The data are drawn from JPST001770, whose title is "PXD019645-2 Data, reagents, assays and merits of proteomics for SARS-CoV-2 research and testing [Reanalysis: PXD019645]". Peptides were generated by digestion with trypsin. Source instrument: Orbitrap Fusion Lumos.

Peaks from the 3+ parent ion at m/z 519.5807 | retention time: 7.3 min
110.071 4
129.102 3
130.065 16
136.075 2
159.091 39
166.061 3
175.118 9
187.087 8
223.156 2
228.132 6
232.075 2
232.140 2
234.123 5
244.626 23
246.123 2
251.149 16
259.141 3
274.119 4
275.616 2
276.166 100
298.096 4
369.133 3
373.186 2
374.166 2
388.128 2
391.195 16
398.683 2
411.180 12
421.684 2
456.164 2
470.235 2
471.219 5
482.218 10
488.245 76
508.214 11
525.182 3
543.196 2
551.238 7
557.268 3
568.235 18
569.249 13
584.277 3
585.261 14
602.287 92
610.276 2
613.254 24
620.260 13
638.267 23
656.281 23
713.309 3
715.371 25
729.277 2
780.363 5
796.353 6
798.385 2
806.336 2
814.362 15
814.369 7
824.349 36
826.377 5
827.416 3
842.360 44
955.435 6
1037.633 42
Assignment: IHC[Carbamidomethyl]ASSWINPDTR - 0.99
Modifications: carbamidomethylation on C3
Elemental formula: C66H101N21O21S
Precursor error: +0.1 ppm
Matched intensity: 77%
Order taken from the database: I1-H2
Explained peaks:
276.166	y2
602.287	y5
488.245	y4
842.360	b7
159.091	W immonium
824.349	b7-H2O
715.371	y6
244.626	y4++
656.281	b6
638.267	b6-H2O
251.149	b2
391.195	y3
814.362	a7
585.261	y5-NH3
569.249	b5
411.180	b3
482.218	b4
175.118	y1
551.238	b5-H2O
228.132	internal-IN
955.435	b8
471.219	y4-NH3
274.119	internal-SW
110.071	H immonium
298.096	internal-HC[Carbamidomethyl]
259.141	y2-NH3
584.277	y5-H2O
369.133	internal-HC[Carbamidomethyl]A
456.164	internal-HC[Carbamidomethyl]AS
374.166	y3-NH3
421.684	b7++
232.075	internal-C[Carbamidomethyl]A
470.235	y4-H2O
223.156	a2
246.123	internal-SW-CO
373.186	y3-H2O